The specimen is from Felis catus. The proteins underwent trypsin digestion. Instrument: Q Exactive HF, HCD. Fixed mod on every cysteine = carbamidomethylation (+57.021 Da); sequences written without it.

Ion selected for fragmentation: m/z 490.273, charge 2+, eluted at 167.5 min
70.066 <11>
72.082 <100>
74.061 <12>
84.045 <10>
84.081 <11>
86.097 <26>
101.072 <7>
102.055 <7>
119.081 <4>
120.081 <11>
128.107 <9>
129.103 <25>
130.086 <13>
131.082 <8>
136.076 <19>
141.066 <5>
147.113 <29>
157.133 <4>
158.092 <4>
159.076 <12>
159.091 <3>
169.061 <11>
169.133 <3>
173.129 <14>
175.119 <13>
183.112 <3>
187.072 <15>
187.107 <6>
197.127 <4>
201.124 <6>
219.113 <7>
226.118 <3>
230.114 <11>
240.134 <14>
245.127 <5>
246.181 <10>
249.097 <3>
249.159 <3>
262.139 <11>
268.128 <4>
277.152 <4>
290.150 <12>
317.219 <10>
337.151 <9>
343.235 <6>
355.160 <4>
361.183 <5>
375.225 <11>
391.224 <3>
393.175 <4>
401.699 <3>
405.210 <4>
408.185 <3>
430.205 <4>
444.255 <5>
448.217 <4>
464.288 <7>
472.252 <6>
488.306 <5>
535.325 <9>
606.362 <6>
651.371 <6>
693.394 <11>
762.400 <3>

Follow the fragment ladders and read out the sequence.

Precursor m/z 490.273, charge 2+, neutral mass 978.531 Da.

Beginning at water plus a proton (19.018), read the y ions from the C-terminus:
y1 147.113: +128.095 = K
y2 262.139: +115.026 = D
y3 375.225: +113.086 = L/I
y4 488.306: +113.081 = L/I
y5 651.371: +163.065 = Y
Remainder from the last y ion to MH+: 328.17 = residues not identified by this step

What the steps support is [328.17 Da]YLLDK; they leave the rest open. I and L are not distinguished.

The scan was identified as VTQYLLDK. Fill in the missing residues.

The gap of 328.17 is VTQ, calculated 328.175.
Whole peptide: calculated 978.539 Da, measured 978.531.

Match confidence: 95%
Interpreted peaks:
mz,ion
147.113,y1
262.139,y2
375.225,y3
488.306,y4
651.371,y5
201.124,b2
129.103,y1-H2O
130.086,y1-NH3
762.400,y6-NH3
183.112,b2-H2O
173.129,a2
393.175,internal TQY
72.082,immonium V
74.061,immonium T
84.045,immonium Q-NH3
84.081,immonium K-NH3
86.097,immonium L/I
101.072,immonium Q
136.076,immonium Y
Likely co-fragmented peptide: EGVSAAFAVK/2 at m/z 489.77, with b2 187.072, y2 246.181, y3 317.219, y4 464.288, y5 535.325, y6 606.362, y7 693.394